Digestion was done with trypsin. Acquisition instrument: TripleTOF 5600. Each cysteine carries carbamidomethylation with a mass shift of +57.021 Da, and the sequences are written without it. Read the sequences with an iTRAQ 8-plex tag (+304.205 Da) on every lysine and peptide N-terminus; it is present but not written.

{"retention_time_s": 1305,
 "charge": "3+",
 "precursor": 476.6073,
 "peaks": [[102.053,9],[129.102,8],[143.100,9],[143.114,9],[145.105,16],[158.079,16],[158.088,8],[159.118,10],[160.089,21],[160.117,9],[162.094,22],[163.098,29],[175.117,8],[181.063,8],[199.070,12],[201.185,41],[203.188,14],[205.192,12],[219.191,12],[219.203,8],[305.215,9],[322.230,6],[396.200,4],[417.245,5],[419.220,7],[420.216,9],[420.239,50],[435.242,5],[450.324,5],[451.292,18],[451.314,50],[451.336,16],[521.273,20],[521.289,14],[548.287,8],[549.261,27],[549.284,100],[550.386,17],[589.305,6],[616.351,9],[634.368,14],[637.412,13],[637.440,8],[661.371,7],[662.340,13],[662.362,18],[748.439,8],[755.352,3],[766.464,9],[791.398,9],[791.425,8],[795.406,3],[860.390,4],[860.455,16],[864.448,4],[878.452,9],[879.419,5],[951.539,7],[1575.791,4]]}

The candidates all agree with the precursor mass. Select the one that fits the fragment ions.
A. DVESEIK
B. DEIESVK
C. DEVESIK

Option B. Matching b and y ions: 2 for A, 9 for B and 3 for C.

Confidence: very strong, 99%
Explained peaks: 305.22 [tag ion] | 420.24 [b_1] | 451.31 [y_1] | 521.29 [a_2] | 549.28 [b_2] | 550.39 [y_2] | 634.37 [a_3] | 637.41 [y_3] | 662.36 [b_3] | 748.44 [y_4-18] | 766.46 [y_4] | 791.40 [b_4] | 878.45 [b_5]